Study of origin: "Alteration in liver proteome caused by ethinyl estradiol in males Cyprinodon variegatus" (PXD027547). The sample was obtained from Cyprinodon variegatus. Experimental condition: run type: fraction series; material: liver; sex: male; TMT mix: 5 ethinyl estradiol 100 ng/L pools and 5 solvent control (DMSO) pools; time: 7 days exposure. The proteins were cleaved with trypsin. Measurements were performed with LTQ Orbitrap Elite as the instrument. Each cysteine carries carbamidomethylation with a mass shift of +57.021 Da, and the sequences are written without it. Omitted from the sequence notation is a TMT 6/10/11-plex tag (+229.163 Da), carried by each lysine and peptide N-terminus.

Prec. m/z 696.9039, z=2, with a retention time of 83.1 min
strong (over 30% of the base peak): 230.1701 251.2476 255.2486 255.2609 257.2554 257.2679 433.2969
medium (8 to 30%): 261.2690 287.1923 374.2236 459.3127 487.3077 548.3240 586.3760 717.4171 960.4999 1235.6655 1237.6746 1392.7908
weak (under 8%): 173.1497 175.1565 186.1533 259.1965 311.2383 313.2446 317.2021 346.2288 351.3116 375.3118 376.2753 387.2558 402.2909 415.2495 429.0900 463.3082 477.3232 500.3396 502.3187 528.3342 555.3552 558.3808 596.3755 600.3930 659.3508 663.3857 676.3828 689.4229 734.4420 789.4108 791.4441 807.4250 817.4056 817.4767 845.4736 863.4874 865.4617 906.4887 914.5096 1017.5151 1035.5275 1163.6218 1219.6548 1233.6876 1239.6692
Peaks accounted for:
- 376.2753: y1
- 463.3082: y2
- 865.4617: y5
- 287.1923: b1
- 415.2495: b2
- 528.3342: b3
- 817.4056: b5
- 1017.5151: b7
- 558.3808: y3-H2O
- 259.1965: a1
- 387.2558: a2
- 500.3396: a3
- 789.4108: a5
- 1392.7908: precursor
- 230.1701: cleaved tag
First choice: GQLCEISK
Match probability: 80%
Other candidates: GSIVMQNGK at M+1 [10%]
The fragments do not clearly separate these candidates.
Observed mass: 1391.793 Da
Probable second peptide in the scan: SLGLQGETK (2+), giving y2 477.3232, b3 487.3077, b4 600.3930, y4 663.3857, y5 791.4441, b7 914.5096